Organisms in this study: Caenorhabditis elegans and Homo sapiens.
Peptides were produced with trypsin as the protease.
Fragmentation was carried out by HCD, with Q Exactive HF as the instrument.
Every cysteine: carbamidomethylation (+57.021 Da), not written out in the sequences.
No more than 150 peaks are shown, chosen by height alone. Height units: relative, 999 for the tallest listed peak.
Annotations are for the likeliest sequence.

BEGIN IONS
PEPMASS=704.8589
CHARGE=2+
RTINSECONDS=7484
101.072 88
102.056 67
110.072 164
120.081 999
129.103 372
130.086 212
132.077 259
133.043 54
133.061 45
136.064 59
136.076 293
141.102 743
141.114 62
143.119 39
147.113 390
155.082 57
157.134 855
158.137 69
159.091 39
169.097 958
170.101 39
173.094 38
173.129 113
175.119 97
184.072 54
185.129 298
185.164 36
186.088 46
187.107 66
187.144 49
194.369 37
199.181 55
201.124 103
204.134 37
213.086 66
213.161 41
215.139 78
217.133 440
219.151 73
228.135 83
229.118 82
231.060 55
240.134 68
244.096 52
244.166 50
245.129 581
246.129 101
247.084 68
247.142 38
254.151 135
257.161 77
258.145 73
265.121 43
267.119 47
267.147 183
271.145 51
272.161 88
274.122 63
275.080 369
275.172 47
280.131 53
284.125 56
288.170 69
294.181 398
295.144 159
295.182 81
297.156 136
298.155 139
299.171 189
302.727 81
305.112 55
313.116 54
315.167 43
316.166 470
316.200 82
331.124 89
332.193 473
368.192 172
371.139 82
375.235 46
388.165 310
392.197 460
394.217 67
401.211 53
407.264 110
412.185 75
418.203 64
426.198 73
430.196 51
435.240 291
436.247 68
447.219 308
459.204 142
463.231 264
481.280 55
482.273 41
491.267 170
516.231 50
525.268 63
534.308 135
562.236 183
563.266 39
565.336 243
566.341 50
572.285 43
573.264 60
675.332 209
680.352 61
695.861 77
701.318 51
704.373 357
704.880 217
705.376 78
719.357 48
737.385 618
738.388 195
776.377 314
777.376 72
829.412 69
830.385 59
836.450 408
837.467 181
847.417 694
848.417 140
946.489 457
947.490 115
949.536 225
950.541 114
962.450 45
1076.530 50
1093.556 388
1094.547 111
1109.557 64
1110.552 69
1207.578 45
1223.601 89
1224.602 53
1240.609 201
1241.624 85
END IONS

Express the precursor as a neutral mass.
Taking the proton mass 1.00728 off the m/z and then multiplying by 2 gives 1407.703 Da.

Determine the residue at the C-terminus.
The residue is lysine (K).

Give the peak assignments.
147.113 y1 +K
275.172 y2 +Q
332.193 y3 +G
447.219 y4 +D
675.332 y6 +LD
776.377 y7 +T
847.417 y8 +A
946.489 y9 +V
1093.556 y10 +F
1240.609 y11 +F
169.097 b2 +AP
316.166 b3 +F
463.231 b4 +F
129.103 y1-H2O
130.086 y1-NH3
257.161 y2-H2O
258.145 y2-NH3
315.167 y3-NH3
430.196 y4-NH3
829.412 y8-H2O
830.385 y8-NH3
1076.530 y10-NH3
1223.601 y11-NH3
298.155 b3-H2O
141.102 a2
288.170 a3
435.240 a4
695.861 precursor-H2O 2+
155.082 AT-H2O internal
173.094 AT internal
186.088 GQ internal
187.144 TL-CO internal
201.124 LD-CO internal
215.139 TL internal
217.133 PF-CO internal
219.151 FV-CO internal
229.118 LD internal
231.060 DD internal
245.129 PF internal
247.142 FV internal
254.151 VAT-H2O internal
272.161 VAT internal
295.144 FF internal
392.197 PFF internal
491.267 PFFV internal
101.072 imm(Q)
120.081 imm(F)
170.101 b2 isotope
246.129 PF internal isotope
436.247 a4 isotope
777.376 y7 isotope
848.417 y8 isotope
947.490 y9 isotope
1224.602 y11-NH3 isotope

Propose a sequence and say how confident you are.
APFFVATLDDGQK (high)
Likely interfering peptide: AINCLVGDGTIFK, charge 2, m/z 704.37; its peaks: b2 185.129, y2 294.181, b3 299.171, y3 407.264, b4 459.204, y5 565.336, b5 572.285, y7 737.385, y8 836.450, y9 949.536